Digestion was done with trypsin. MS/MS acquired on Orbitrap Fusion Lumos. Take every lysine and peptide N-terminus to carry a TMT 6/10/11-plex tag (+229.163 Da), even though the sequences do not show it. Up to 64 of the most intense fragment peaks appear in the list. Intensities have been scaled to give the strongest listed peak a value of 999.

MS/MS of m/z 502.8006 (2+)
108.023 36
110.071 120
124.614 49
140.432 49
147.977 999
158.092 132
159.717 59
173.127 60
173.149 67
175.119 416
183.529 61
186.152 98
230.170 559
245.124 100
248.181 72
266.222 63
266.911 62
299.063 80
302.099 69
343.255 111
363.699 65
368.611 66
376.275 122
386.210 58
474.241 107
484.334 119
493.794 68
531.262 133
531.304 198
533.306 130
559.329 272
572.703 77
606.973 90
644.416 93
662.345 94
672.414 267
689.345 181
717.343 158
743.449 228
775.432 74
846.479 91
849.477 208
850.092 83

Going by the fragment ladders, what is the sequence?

From precursor m/z 502.8006 and charge 2+, the neutral mass comes to 1003.587 Da.

Here is the y series, read from the C-terminus and starting from water plus a proton (19.018):
y1 175.119: +156.101 = R
y 533.306: +358.187 = a gap, left open
y 662.345: +129.039 = E
Taking the last y ion from MH+ leaves 342.25 = L/I with the terminal +229.16

With a proton (1.007) as the starting point, the b ladder from the N-terminus reads:
b1 343.255: +342.248 = L/I with the terminal +229.16
b3 559.329: +216.074 = possibly C + L/I, or D + T, or E + S (order not shown)
b4 672.414: +113.085 = L/I
b5 743.449: +71.035 = A
Gap from the last b ion to MH+ - H2O: 243.13 = possibly R + S (order not shown)

Given the precursor mass, the b ion at 559.329 and the y ion at 533.306 break bonds that are 87.03 apart: S
Given the precursor mass, the b ion at 743.449 and the y ion at 175.119 break bonds that are 87.03 apart: S

Answer: the peptide is LESLASR, with calculated mass 1003.586 Da. Caveat: nothing in these steps tells L from I.

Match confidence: confident
Peaks accounted for: {"y1-NH3": 158.092, "y1": 175.119, "cleaved tag": 230.170, "y2-NH3": 245.124, "b1": 343.255, "precursor-H2O²⁺": 493.794, "y5": 533.306, "b3": 559.329, "a4": 644.416, "y6": 662.345, "b4": 672.414, "b5": 743.449}